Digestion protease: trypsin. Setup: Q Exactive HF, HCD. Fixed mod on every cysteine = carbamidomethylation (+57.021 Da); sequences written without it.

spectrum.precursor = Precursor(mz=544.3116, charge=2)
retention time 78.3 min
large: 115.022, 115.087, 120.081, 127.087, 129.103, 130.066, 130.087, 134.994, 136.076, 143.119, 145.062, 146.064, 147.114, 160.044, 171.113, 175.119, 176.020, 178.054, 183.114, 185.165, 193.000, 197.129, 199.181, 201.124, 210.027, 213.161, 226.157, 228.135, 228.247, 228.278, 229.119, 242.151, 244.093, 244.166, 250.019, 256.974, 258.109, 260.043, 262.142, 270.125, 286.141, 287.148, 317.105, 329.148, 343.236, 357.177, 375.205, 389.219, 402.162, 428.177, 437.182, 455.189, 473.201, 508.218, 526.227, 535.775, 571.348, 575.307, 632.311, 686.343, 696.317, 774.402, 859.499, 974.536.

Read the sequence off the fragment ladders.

Precursor m/z 544.3116, charge 2+, neutral mass 1086.609 Da.

Start at 19.018 (water plus a proton) and follow the y series from the C-terminus:
y1 147.114: +128.096 = K
y2 244.166: +97.052 = P
y3 343.236: +99.070 = V
y? 859.499: +516.263 = a gap of unknown composition
y? 974.536: +115.037 = D
Delta (MH+ - last y): 113.08 = L/I

Series: b; read from: N-terminus; start: a proton (1.007):
b2 229.119: +228.112 = a gap consistent with D + L/I, or E + V, or M + P
b3 286.141: +57.022 = G
b4 357.177: +71.036 = A

b 357.177 plus y 343.236 differs from the neutral mass plus two protons by 388.21 = a gap of unknown composition

Partial sequence: LDGA[388.21]VPK. L stands for leucine or isoleucine, which have the same mass.

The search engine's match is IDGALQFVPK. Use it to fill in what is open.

388.21: LQF, 388.211 by calculation
Its calculated mass is 1086.607 Da, and the precursor gives 1086.609.

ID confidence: secure
Assigned peaks: {"120.081": "Imm-F", "129.103": "y_1-H2O", "130.087": "y_1-NH3", "147.114": "y_1", "201.124": "a_2", "226.157": "y_2-H2O", "229.119": "b_2", "242.151": "int GAL", "244.093": "int DGA", "244.166": "y_2", "286.141": "b_3", "343.236": "y_3", "357.177": "b_4", "375.205": "int QFV", "389.219": "int LQF", "859.499": "y_8", "974.536": "y_9"}